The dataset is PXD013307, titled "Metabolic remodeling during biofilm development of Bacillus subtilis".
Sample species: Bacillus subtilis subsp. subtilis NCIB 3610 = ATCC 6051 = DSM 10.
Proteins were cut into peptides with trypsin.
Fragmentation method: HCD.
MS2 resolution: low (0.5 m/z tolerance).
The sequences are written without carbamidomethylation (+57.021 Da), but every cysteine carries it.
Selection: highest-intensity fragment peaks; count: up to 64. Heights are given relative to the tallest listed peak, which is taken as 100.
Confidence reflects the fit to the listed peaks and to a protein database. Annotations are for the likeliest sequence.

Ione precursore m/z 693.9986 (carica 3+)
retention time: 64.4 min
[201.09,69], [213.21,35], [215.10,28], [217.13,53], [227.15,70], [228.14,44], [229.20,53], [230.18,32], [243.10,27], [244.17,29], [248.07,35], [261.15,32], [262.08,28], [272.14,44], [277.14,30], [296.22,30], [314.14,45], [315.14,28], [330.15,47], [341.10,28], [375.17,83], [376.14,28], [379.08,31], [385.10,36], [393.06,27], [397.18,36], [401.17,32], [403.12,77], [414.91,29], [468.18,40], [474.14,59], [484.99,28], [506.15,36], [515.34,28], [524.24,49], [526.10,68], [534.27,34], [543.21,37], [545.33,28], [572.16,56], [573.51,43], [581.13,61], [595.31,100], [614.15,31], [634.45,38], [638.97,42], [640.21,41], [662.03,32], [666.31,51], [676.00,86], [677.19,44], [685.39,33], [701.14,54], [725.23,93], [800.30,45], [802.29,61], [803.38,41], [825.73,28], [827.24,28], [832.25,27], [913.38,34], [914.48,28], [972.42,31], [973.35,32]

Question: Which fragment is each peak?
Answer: {"248.07": "y2", "379.08": "y3", "526.10": "y4", "802.29": "y6", "972.42": "y8", "725.23": "y12++", "403.12": "b4", "474.14": "b5"}

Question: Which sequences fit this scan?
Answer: [Gln->pyro-Glu]-QAGYASAPTDYGLYLFMTK
Confidence in the match: 99%
Not ruled out: n/a